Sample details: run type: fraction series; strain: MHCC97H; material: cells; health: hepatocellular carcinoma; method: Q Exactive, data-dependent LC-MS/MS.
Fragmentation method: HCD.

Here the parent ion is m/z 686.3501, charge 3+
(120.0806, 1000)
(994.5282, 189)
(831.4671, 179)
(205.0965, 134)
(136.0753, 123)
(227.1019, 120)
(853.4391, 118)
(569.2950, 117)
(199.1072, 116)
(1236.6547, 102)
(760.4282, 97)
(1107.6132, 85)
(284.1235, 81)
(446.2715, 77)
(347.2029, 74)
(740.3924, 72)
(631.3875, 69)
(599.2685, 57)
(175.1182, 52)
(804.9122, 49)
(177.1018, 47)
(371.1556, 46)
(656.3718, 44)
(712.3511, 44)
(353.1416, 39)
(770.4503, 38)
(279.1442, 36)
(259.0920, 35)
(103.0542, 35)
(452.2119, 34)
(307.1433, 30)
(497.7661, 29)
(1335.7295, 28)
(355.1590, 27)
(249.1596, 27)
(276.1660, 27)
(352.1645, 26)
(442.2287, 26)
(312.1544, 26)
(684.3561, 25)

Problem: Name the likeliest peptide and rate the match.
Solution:
1) FGFPEGSVELYAEKVATRG, probability 99%

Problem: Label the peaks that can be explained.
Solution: {"120.08": "imm F", "136.08": "imm Y", "177.10": "a2", "199.11": "int PE-CO", "205.10": "b2", "227.10": "int PE", "284.12": "int PEG", "352.16": "b3", "371.16": "int PEGS", "497.77": "y9++", "569.30": "y16+++", "599.27": "int PEGSVE", "631.39": "y6", "740.39": "y14++", "760.43": "y7", "804.91": "y15++", "831.47": "y8", "853.44": "y16++", "994.53": "y9", "1107.61": "y10", "1236.65": "y11", "1335.73": "y12"}